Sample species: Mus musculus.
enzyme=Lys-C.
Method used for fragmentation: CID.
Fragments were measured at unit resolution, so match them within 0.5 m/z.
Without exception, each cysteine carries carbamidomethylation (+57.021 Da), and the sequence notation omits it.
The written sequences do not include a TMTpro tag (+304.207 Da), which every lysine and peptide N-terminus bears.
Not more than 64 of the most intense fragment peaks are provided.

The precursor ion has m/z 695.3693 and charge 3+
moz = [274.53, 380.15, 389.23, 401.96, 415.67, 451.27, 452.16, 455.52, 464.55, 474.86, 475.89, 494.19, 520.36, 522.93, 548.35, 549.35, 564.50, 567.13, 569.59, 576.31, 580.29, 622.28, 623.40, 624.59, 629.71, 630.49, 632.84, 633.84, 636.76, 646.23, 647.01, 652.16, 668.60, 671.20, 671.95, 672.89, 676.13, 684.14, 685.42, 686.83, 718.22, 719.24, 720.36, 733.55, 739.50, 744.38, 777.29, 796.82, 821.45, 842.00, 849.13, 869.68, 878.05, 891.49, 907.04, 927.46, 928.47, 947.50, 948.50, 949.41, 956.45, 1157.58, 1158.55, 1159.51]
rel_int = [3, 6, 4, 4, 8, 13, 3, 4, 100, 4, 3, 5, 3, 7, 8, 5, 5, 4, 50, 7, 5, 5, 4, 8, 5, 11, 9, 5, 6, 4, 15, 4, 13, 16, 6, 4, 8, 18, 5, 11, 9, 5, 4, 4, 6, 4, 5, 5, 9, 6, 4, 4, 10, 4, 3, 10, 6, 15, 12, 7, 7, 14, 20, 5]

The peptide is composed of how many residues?
Residue count: 13.

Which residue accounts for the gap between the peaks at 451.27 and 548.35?
Spacing 97.08 -> proline (P), residue mass 97.05.

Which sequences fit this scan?
NEGITQPLPDS(ph)PK
Est. probability: 99%
Also possible: nothing close

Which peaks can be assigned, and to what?
y1 at 451.27, y1 isotope at 452.16, y5^2+ at 464.55, b7^2+ at 522.93, y2 at 548.35, y7^2+ at 569.59, y9^2+ at 684.14, b10^2+ at 685.42, y5 at 927.46, y5 isotope at 928.47, b6 at 947.50, b8 at 1157.58